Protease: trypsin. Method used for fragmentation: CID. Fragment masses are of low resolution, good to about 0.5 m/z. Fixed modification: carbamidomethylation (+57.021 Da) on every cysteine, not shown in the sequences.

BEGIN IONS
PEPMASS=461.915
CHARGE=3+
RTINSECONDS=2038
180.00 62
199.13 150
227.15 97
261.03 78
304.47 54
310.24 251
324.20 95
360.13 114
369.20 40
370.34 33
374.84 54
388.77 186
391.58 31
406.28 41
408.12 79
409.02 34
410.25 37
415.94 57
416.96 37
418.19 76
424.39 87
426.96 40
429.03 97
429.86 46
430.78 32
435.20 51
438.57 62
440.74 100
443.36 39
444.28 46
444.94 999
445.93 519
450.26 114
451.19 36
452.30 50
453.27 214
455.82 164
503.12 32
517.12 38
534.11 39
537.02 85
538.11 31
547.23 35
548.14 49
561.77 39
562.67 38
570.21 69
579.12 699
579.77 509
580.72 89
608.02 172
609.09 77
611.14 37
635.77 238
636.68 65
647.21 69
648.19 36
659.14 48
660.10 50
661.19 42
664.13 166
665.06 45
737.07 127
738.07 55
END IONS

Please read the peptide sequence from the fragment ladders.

The precursor's neutral mass is 1382.723 Da, given m/z 461.915 and charge 3+.

y fragments, read from the C-terminus, starting with one water and one proton (19.018):
y2 261.03: +242.01 = a gap consistent with E + L/I, or K/Q + N
y3 408.12: +147.09 = tentatively F, or M(+15.99)
y4 537.02: +128.90 = E
y5 608.02: +71.00 = A
y6 737.07: +129.05 = E
Final y -> MH+: 646.66 = residues left unassigned

b-ion ladder, read starting at the N-terminus, from a single proton (1.007):
b2 227.15: +226.14 = a gap consistent with E + P, or L/I + L/I
b4 435.20: +208.05 = a gap consistent with A + H
b5 548.14: +112.94 = L/I
b6 647.21: +99.07 = V

Together the steps give <226.14><208.05>LVEAE<147.09><242.01>, with each open stretch written as its mass. Read L as L or I.

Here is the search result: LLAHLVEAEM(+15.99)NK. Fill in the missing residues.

226.14 Da is LL, whose residues add up to 226.168.
208.05 Da is AH, whose residues add up to 208.096.
147.09 Da is M(+15.99), whose residues add up to 147.035.
242.01 Da is NK, whose residues add up to 242.138.
Calculated mass 1382.723 Da; observed 1382.723 Da.

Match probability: 99%
Ion assignments:
a2: 199.13
b2: 227.15
y2: 261.03
b6(2+): 324.20
y6-H2O(2+): 360.13
b7(2+): 388.77
y3: 408.12
b8(2+) or y11(3+): 424.39
b4: 435.20
parent-H2O(3+): 455.82
y4: 537.02
y4 M+1: 538.11
b5: 548.14
y10(2+): 579.12
y5: 608.02
y5 M+1: 609.09
y11(2+): 635.77
b6: 647.21
b6 M+1: 648.19
y6: 737.07
y6 M+1: 738.07